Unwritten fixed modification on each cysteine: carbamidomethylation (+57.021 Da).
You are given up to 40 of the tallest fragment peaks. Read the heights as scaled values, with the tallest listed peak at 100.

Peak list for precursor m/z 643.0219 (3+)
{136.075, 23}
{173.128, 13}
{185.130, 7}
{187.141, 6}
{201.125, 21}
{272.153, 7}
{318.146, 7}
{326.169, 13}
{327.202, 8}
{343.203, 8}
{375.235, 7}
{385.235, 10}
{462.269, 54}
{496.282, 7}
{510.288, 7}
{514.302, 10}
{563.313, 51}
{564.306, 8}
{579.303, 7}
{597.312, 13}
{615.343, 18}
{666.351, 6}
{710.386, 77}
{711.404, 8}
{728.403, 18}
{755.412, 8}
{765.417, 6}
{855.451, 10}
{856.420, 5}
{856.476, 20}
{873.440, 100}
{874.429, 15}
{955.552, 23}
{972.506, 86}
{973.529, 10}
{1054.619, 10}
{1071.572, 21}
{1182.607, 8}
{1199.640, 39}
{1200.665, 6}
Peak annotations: 136.075: imm. Y | 173.128: a2 | 185.130: internal LA | 201.125: b2 | 327.202: internal QVV | 375.235: y3 | 462.269: y4 | 496.282: b5-H2O | 563.313: y5 | 615.343: b6 | 710.386: y6 | 855.451: y7-H2O | 856.420: y7-NH3 | 856.476: b8 | 873.440: y7 | 955.552: b9 | 972.506: y8 | 1054.619: b10 | 1071.572: y9 | 1182.607: y10-NH3 | 1199.640: y10 | 1200.665: b11-NH3
Match: SLALETIQVVYFTSLSR
Est. probability: 99%
Mods: none; Formula: C88H143N21O27; Monoisotopic mass: 1926.0462 Da; Explained intensity: 79%; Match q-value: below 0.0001; Order taken from the database: S1-L2, A3-T6, L15-R17

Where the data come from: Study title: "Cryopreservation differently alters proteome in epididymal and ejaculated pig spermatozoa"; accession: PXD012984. The sample material stems from Sus scrofa domesticus. The sample: material: spermatozoa. The digest was prepared with trypsin. MS instrument: TripleTOF 5600.